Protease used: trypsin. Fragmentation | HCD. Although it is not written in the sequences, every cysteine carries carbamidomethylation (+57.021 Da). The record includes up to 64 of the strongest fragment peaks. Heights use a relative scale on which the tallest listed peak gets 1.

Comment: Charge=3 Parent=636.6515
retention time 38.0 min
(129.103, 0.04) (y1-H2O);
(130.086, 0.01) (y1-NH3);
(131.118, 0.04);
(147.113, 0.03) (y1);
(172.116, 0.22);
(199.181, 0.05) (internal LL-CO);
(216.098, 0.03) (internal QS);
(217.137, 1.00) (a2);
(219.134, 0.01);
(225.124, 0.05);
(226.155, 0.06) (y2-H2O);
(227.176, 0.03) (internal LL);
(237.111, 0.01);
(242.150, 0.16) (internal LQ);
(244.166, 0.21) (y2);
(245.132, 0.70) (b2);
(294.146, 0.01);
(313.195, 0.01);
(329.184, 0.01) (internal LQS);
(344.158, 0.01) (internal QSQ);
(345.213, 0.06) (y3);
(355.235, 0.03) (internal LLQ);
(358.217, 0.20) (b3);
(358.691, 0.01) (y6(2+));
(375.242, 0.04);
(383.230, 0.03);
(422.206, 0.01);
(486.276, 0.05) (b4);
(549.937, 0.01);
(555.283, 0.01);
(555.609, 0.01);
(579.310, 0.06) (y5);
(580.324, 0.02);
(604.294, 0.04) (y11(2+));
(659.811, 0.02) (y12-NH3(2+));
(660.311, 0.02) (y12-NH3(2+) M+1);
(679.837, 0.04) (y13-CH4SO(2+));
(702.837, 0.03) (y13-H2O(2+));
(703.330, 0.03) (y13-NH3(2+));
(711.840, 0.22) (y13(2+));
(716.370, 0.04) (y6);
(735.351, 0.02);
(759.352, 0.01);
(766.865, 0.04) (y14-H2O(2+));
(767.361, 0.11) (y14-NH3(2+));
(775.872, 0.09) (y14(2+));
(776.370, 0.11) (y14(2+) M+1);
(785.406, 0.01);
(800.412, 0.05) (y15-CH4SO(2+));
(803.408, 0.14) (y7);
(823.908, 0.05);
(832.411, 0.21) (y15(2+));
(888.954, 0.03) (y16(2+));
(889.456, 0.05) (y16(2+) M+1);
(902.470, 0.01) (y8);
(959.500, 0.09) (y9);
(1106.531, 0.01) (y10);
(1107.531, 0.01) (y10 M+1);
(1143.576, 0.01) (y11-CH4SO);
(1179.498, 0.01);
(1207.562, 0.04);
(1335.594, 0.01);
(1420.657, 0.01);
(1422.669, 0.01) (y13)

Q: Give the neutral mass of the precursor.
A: By the relation M = (m/z − 1.00728) × 3, M is 1906.933 Da.

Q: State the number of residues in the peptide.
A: The peptide is 17 residues long.

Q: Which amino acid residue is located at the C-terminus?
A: Lysine (K)

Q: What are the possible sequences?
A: MLLQSQTM(ox)GVSHSFTPK
Conf.: near certain, 99%
Next best: none

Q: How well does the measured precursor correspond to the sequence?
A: Against the calculated m/z of 636.6500, the error is +2.4 ppm.

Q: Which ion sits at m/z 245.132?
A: The peak at m/z 245.132 is assigned to b2, which represents the first 2 residues (ML), charge 1+.